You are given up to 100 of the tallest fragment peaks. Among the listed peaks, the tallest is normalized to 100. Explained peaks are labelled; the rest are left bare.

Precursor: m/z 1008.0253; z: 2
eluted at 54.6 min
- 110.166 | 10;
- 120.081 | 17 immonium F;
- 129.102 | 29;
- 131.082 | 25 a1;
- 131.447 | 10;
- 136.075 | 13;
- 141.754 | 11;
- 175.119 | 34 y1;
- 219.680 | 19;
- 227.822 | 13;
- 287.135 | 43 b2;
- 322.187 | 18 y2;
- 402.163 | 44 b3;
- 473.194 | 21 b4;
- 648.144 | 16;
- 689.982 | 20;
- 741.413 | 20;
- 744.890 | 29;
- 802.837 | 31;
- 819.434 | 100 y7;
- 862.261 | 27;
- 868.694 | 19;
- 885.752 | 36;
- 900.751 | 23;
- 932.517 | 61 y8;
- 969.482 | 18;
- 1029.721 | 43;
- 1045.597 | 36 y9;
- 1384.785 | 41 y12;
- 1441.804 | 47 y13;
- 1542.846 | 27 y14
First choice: [+57.0215]-TQDATGPELILPASIEFR
Reliability: fair, 70%
Also possible: -

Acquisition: organism=Mus musculus. Experimental condition: material: keratinocytes; genotype: Cre-inducible TurboID-MAP3K1 transgenic. Protein digestion was performed with trypsin. Acquisition: HCD on Orbitrap Eclipse.